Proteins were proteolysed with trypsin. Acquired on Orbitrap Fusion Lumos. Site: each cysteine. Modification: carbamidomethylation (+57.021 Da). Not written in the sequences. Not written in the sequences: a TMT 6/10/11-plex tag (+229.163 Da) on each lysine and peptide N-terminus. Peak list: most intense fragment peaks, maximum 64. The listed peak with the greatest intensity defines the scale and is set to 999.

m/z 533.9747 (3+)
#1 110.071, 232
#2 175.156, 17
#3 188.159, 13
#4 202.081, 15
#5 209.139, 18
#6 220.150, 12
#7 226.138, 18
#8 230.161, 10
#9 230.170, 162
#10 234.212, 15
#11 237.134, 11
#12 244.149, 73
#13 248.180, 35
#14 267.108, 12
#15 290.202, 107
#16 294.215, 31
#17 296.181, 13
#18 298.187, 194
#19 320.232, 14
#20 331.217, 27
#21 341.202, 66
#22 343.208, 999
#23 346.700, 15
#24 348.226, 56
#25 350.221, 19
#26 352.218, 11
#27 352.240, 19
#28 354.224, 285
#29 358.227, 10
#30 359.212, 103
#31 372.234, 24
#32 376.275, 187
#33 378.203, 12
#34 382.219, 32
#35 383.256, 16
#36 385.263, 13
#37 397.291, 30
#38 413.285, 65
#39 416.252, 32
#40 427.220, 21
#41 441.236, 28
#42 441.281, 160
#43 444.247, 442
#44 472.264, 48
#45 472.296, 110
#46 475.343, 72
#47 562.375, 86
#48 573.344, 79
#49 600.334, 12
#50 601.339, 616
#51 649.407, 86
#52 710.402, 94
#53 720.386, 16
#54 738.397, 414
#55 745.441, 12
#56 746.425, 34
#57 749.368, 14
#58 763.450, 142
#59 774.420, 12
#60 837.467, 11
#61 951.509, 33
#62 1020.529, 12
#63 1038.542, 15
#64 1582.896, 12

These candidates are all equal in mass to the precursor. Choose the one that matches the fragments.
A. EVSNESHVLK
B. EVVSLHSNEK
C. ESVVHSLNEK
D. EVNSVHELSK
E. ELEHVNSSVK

Candidate E: ELEHVNSSVK.

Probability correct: 99%
Ions assigned: 601.339 (b3), 738.397 (b4), 110.071 (imm. H), 376.275 (y1), 230.170 (tag ion), 763.450 (y5), 472.296 (b2), 359.212 (b1), 710.402 (a4), 649.407 (y4), 562.375 (y3), 573.344 (a3), 475.343 (y2), 746.425 (y5-NH3), 951.509 (b6), 331.217 (a1), 209.139 (int HV-CO), 720.386 (b4-H2O), 1038.542 (b7), 202.081 (int NS), 267.108 (int EH), 745.441 (y5-H2O), 1020.529 (b7-H2O), 837.467 (b5), 237.134 (int HV)